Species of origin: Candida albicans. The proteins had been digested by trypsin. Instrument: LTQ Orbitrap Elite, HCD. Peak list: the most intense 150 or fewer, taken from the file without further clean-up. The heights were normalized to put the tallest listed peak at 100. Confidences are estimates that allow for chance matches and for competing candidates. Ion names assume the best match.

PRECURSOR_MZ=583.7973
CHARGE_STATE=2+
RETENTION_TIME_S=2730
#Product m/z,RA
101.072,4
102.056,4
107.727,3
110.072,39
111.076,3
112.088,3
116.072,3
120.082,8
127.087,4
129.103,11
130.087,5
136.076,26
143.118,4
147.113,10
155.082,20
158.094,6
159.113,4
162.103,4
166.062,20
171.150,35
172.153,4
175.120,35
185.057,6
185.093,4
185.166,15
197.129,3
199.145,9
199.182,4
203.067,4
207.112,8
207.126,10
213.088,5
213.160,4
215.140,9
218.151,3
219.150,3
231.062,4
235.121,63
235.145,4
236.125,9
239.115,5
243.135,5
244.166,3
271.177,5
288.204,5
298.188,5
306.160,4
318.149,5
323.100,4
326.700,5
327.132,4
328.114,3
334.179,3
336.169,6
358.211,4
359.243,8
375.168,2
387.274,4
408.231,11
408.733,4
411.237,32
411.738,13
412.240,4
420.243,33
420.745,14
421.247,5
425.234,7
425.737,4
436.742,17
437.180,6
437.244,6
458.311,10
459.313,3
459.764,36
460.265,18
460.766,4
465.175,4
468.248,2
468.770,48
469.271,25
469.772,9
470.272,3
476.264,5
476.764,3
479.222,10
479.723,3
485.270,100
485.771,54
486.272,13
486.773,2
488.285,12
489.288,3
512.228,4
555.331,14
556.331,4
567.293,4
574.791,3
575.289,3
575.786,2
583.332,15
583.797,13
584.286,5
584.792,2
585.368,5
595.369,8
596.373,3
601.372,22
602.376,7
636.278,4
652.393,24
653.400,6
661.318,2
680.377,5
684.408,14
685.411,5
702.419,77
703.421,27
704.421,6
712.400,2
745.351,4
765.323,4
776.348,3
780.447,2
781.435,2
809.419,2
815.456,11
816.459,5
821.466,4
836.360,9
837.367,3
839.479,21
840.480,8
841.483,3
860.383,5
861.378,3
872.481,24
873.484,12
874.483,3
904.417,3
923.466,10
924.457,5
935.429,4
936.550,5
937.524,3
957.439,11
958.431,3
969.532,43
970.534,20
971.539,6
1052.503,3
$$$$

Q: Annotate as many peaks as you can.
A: y1 +R (175.120) | y2 +L (288.204) | y3 +A (359.243) | y4 +E (488.285) | y5 +I (601.372) | y6 +T (702.419) | y7 +H (839.479) | y7 2+ (420.243) | y8 2+ +P (468.770) | b2 +DD (231.062) | b3 +P (328.114) | b4 +H (465.175) | y1-NH3 (158.094) | y2-NH3 (271.177) | y4-H2O (470.272) | y6-H2O (684.408) | y7-H2O (821.466) | y7-H2O 2+ (411.237) | y8-H2O 2+ (459.764) | a2 (203.067) | a4 (437.180) | p-H2O 2+ (574.791) | p 2+ (583.797) | int PHT (336.169) | immonium E (102.056) | immonium H (110.072) | immonium R-NH3 (112.088) | immonium H isotope (111.076) | y7-H2O 2+ isotope (411.738) | y7-H2O 2+ 2nd isotope (412.240) | y7 2+ isotope (420.745) | y7 2+ 2nd isotope (421.247) | y8-H2O 2+ isotope (460.265) | y8-H2O 2+ 2nd isotope (460.766) | y8 2+ isotope (469.271) | y8 2+ 2nd isotope (469.772) | y4 isotope (489.288) | p-H2O 2+ isotope (575.289) | p-H2O 2+ 2nd isotope (575.786) | y5 isotope (602.376) | y6-H2O isotope (685.411) | y6 isotope (703.421) | y6 2nd isotope (704.421) | y7 isotope (840.480) | y7 2nd isotope (841.483)

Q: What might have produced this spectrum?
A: DDPHTIEALR
Estimated confidence: very strong, 99%
Close rivals: n/a

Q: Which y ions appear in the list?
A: y1, y2, y3, y4, y5, y6, y7 and y8.